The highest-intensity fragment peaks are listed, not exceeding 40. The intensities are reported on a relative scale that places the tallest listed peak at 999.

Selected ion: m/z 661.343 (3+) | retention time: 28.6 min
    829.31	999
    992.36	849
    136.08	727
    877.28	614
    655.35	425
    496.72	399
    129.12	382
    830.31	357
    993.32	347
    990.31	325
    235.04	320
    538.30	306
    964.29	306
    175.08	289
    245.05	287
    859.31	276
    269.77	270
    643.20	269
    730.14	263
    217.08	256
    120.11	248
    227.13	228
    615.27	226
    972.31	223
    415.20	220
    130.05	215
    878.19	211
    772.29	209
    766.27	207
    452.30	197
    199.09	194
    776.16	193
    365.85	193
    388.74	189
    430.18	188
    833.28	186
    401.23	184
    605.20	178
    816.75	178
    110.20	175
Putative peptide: HPDTPLSELYGSFHLLR - very strong
PTMs: none
Formula: C91H136N24O26
Taxon: Drosophila melanogaster
Observed mass: 1981.007 Da
Fragment annotation: imm F 120.11, imm Y 136.08, y1 175.08, b2-H2O or b4-H2O^2 217.08, b2 235.04, y4^2 269.77, y3 401.23, y7^2 415.20, b8-H2O^2 430.18, y8^2 496.72, y4 538.30, b6-H2O 643.20, precursor-H2O^3 655.35, b7-H2O 730.14, y13^2 766.27, y6 772.29, y14^2 816.75, y7 829.31, y7+i 830.31, b8-H2O 859.31, b8 877.28, b8+i 878.19, b9-H2O 972.31, b9 990.31, y8 992.36, y8+i 993.32

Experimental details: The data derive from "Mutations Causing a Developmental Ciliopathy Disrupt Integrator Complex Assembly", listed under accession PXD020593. Species in the dataset: Drosophila melanogaster and Homo sapiens. Conditions of this sample: strain: S2. The peptides come from proteins digested with trypsin. The mass spectrometer was Orbitrap Fusion. MS2 resolution: low (0.5 m/z tolerance).